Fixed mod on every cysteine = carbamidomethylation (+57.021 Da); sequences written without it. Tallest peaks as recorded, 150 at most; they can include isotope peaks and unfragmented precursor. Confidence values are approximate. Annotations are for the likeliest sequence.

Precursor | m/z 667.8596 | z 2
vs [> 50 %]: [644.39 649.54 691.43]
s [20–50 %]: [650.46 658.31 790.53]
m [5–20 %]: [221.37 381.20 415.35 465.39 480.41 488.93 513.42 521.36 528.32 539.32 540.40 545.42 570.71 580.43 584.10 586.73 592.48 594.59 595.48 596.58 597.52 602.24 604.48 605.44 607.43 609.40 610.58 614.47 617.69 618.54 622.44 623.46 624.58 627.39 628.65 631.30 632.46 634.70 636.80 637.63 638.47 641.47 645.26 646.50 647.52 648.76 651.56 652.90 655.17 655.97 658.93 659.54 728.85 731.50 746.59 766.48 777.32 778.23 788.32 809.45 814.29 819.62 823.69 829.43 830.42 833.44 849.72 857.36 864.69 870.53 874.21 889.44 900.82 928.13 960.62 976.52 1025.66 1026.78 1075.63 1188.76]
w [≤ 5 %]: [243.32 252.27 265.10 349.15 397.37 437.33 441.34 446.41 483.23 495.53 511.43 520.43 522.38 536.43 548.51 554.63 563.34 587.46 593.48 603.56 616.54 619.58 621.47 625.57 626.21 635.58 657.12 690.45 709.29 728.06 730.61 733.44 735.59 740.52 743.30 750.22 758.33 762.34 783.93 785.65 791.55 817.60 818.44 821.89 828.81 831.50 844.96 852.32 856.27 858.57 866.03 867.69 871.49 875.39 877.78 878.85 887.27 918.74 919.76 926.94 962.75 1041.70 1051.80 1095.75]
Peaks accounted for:
m/z 604.48: y6
m/z 691.43: y7 +S
m/z 790.53: y8 +V
m/z 889.44: y9 +V
m/z 446.41: b4
m/z 545.42: b5 +V
m/z 644.39: b6 +V
m/z 731.50: b7 +S
m/z 976.52: b10 +GGM
m/z 1075.63: b11 +V
m/z 1188.76: b12 +L
m/z 528.32: b5-NH3
m/z 627.39: b6-NH3
m/z 658.93: parent-H2O(2+)
m/z 605.44: y6 iso1
m/z 645.26: b6 iso1
m/z 791.55: y8 iso1
Peptide matches:
- GLFQVVSGGMVLQ (confidence 0.99)
Modified residues: none
Elemental formula: C60H99N15O17S
Theoretical neutral mass: 1333.7064 Da
Matched intensity: 29%
Bond coverage: 7 of 12
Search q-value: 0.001
Taxon: Homo sapiens
Measured neutral mass: 1333.705 Da
Residues whose order the peaks leave open: G1-Q4, G8-M10

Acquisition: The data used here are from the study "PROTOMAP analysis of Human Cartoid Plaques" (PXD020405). Source organism: Homo sapiens. Conditions of this sample: material: carotid atherosclerotic plaque tissue; clinical group: carotid atherosclerosis; method: SDS-PAGE in-gel tryptic digest, label-free LC-MS/MS; fraction: gel band 1. Digestion of the proteins employed trypsin. Acquired with CID fragmentation. Fragment m/z values are accurate only to about 0.5.